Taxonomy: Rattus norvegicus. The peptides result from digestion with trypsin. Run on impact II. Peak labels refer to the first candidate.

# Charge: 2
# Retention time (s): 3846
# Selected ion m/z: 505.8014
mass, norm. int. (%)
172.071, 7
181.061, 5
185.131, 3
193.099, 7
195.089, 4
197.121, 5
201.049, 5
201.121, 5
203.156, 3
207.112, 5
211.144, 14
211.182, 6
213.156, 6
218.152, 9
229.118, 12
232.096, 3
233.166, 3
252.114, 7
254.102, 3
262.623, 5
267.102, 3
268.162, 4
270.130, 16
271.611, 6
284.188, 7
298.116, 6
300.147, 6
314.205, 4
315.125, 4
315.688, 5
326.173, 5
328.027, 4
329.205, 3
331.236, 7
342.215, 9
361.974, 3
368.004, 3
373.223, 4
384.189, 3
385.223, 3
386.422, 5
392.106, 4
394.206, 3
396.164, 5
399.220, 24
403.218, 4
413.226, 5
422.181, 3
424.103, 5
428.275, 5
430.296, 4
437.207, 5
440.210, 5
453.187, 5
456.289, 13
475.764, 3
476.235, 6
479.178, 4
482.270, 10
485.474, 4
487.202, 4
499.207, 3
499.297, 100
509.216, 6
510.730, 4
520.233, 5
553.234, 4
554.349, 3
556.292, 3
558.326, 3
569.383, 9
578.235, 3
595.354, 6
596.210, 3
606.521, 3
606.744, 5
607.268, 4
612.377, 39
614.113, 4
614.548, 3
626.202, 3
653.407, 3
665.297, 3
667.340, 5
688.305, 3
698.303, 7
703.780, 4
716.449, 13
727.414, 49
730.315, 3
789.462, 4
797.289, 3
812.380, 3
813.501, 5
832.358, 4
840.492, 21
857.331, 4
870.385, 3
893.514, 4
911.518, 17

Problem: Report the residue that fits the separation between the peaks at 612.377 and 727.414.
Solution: The separation is 115.037, consistent with aspartate (D) at residue mass 115.027.

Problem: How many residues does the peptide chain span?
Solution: It contains 10 residues.

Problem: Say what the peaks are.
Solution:
ion	m/z
y_5	499.297
y_6	612.377
y_7	727.414
y_8	840.492
y_9	911.518
b_4	399.220
y_4-17	385.223
y_5-17	482.270
y_6-17	595.354
y_9-18	893.514
int. LPG	268.162

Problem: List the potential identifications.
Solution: VAIDLPGLGR
Estimated probability: 0.99

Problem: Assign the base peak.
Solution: For m/z 499.297, the assignment is y_5: the last 5 residues (PGLGR), charge 1+.

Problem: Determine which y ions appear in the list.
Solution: y5, y6, y7, y8 and y9.